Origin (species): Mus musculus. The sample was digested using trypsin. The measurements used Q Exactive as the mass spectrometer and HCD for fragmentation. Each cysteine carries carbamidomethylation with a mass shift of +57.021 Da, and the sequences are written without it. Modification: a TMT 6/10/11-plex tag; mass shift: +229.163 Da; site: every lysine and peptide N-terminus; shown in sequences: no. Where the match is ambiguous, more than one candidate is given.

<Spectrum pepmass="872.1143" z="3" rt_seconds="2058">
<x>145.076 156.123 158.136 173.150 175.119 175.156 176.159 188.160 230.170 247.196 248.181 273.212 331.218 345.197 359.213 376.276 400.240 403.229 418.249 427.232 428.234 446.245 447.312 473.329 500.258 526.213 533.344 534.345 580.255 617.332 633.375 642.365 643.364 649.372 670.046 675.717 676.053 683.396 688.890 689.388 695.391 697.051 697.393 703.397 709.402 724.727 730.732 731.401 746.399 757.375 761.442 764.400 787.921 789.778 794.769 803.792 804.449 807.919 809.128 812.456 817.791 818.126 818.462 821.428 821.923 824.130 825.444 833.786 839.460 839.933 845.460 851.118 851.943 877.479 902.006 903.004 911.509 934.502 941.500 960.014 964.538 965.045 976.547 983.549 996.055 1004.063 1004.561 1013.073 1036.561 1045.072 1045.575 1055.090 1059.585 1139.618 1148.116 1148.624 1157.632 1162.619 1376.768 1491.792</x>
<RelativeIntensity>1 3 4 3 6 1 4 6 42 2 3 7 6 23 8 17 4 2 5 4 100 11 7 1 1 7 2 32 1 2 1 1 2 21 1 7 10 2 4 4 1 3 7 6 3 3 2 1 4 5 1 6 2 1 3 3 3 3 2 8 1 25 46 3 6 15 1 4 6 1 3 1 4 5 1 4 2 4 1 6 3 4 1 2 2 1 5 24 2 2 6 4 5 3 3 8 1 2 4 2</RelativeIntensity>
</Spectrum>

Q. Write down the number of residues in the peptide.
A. The peptide is 16 residues long.

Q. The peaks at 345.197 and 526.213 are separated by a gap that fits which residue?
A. The residue matching the gap of 181.016 is threonine (T) with phosphorylation, residue mass 181.014.

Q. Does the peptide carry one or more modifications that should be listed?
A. Yes. Modification(s): phosphorylation on T2 and oxidation on M9.

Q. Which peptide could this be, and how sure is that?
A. DT(ph)PPKREEM(ox)VLDDSAK
How sure: fairly high

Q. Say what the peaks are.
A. 230.170 = intact tag | 345.197 = b1 | 376.276 = y1 | 428.234 = b2-H3PO4 | 447.312 = y2 | 526.213 = b2 | 534.345 = y3 | 649.372 = y4 | 697.051 = y14+++ | 697.393 = b8-H3PO4++ | 764.400 = y5 | 839.460 = precursor-H3PO4+++ | 877.479 = y6 | 934.502 = b12-H3PO4++ | 976.547 = y7 | 1013.073 = y14-CH4SO++ | 1036.561 = y14-NH3++ | 1045.072 = y14++ | 1059.585 = y8-CH4SO